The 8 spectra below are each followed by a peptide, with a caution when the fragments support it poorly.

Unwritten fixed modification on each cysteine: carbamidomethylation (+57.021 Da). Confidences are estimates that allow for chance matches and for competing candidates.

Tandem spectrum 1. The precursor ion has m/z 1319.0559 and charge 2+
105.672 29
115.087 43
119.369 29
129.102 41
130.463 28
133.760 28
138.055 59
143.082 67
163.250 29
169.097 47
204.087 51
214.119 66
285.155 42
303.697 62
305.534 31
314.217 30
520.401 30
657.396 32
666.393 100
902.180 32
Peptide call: not identified

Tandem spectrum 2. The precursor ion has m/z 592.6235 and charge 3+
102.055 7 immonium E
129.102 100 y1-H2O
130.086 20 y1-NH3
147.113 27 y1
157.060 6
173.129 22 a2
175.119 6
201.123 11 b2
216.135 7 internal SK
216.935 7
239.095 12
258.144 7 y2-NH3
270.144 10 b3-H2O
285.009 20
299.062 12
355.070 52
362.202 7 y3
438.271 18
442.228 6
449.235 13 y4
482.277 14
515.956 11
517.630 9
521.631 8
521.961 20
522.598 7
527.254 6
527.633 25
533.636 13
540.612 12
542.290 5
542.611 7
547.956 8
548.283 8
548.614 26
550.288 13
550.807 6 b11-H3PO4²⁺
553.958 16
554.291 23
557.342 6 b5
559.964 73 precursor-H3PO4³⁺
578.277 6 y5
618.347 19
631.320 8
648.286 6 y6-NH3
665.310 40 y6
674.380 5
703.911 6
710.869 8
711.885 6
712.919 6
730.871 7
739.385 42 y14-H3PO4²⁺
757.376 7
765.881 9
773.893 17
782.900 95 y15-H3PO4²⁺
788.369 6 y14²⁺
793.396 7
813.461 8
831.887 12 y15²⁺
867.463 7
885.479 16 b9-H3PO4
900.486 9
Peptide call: LSSLRAST[Phospho]SKSESSQK
How sure: 40%
Lower-ranked matches: LSSLRAS[Phospho]TSKSESSQK (confidence 30%); LSSLRASTS[Phospho]KSESSQK (confidence 25%)
These differ only in where the modification sits.

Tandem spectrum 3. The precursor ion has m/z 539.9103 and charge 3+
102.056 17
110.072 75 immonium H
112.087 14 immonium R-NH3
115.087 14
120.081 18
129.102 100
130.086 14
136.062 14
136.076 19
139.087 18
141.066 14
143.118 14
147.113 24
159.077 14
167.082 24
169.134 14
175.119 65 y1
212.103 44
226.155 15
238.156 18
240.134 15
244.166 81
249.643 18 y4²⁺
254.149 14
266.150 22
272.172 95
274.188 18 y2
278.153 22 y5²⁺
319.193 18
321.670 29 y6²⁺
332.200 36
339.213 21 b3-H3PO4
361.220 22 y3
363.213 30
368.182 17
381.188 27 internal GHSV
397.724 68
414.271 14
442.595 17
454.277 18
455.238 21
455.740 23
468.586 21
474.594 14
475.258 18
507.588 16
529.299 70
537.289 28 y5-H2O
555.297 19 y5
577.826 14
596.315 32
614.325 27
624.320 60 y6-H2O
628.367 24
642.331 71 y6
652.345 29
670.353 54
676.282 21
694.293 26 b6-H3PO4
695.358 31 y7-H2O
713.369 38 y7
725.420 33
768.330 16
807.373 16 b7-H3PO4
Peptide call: RLS[Phospho]STS[Phospho]LASGHSVR
How sure: 30%
Lower-ranked matches: RLS[Phospho]ST[Phospho]SLASGHSVR (confidence 25%); RLS[Phospho]S[Phospho]TSLASGHSVR (confidence 10%); RLSST[Phospho]S[Phospho]LASGHSVR (confidence 10%); another sequence or form (confidence 25%)
These differ only in where the modification sits.

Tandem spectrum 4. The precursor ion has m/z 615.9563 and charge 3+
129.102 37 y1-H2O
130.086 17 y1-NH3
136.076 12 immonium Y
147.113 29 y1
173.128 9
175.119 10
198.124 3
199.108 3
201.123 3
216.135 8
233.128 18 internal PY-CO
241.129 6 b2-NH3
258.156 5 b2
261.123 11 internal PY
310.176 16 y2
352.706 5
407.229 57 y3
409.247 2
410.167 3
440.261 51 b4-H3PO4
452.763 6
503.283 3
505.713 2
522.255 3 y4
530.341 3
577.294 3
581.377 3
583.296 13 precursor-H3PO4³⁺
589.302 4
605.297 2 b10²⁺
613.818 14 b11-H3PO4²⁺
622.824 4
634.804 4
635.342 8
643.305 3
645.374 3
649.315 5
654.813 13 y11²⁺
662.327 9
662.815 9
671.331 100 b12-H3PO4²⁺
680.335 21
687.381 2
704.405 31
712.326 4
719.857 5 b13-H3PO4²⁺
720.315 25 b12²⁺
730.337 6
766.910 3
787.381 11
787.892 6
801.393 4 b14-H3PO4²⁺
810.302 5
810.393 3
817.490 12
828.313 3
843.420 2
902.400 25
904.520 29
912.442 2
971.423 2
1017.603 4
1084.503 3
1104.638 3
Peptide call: TRLS[Phospho]PPRASYDDPYK
How sure: 99%
Chemical formula: C78H121N22O28P

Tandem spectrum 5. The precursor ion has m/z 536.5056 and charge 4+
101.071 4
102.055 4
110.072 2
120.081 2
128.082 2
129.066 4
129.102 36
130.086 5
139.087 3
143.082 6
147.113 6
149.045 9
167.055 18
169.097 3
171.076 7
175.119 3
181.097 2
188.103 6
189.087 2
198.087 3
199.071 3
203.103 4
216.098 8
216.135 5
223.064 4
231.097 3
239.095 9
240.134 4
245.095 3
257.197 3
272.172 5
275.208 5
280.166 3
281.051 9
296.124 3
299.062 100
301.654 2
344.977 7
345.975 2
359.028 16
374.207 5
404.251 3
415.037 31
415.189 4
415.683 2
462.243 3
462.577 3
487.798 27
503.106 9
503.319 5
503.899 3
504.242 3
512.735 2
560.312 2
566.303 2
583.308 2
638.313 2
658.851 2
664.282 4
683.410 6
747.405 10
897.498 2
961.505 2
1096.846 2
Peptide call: no peptide assigned

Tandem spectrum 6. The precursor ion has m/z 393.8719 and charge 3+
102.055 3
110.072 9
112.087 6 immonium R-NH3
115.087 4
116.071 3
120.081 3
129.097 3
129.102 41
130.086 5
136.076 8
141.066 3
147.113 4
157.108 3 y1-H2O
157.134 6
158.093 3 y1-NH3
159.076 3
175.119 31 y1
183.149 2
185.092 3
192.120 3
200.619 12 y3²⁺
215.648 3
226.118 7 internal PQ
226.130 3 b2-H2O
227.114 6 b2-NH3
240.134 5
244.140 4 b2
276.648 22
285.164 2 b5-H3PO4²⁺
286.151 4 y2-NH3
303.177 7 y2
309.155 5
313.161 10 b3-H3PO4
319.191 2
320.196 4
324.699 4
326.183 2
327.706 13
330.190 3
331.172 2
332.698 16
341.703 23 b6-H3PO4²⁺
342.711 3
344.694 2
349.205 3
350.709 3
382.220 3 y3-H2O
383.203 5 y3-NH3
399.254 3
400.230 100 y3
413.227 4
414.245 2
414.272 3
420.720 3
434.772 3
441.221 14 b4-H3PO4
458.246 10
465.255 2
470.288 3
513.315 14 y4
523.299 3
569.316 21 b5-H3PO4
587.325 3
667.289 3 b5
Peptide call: SRS[Phospho]QKLPQR
How sure: 95%
Chemical formula: C45H83N18O17P

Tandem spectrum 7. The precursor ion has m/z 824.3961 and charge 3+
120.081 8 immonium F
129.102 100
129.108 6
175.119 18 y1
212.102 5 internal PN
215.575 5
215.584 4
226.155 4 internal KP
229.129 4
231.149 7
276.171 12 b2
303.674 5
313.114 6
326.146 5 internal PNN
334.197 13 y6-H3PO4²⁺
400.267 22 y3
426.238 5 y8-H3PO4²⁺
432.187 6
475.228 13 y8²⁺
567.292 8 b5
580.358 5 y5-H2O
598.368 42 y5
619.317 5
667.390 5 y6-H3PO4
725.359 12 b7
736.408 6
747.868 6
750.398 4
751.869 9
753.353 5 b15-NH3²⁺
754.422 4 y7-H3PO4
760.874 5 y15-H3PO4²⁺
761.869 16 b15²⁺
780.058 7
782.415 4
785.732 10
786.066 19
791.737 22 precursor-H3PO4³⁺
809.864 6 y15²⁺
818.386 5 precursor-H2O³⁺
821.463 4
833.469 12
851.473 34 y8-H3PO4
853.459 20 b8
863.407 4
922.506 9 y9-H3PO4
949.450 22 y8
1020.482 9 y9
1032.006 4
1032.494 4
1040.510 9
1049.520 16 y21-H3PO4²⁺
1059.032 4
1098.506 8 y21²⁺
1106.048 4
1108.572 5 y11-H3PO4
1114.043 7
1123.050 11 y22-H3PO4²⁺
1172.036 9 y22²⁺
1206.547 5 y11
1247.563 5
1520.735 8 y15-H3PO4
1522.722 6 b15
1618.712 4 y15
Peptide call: KFSGFSAKPNNSGEAPSS[Phospho]PTPKR
How sure: 95%
Chemical formula: C104H164N31O37P

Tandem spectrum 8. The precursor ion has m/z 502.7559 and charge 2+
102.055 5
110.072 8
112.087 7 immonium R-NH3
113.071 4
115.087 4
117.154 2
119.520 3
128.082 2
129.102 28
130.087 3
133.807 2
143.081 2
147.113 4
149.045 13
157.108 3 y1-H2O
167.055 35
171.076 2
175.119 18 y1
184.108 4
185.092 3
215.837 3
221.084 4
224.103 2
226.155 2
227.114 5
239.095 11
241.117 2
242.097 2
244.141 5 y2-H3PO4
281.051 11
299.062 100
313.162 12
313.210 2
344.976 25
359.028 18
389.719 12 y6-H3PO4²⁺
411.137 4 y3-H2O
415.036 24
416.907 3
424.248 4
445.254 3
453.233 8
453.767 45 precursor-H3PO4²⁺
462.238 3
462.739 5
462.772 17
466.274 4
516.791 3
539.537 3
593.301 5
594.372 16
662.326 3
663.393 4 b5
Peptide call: KKRYSS[Phospho]R
How sure: 90%
Lower-ranked matches: SRS[Phospho]PPRPK (confidence 5%)
The fragments do not clearly separate these candidates.
Chemical formula: C39H70N15O14P

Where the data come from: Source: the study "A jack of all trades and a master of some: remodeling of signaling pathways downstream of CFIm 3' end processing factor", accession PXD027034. The specimen is from Homo sapiens. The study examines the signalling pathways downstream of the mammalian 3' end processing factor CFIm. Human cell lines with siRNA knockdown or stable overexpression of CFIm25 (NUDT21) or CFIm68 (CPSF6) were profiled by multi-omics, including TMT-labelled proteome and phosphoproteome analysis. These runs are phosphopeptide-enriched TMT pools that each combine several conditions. Note that the instrument was Q Exactive HF.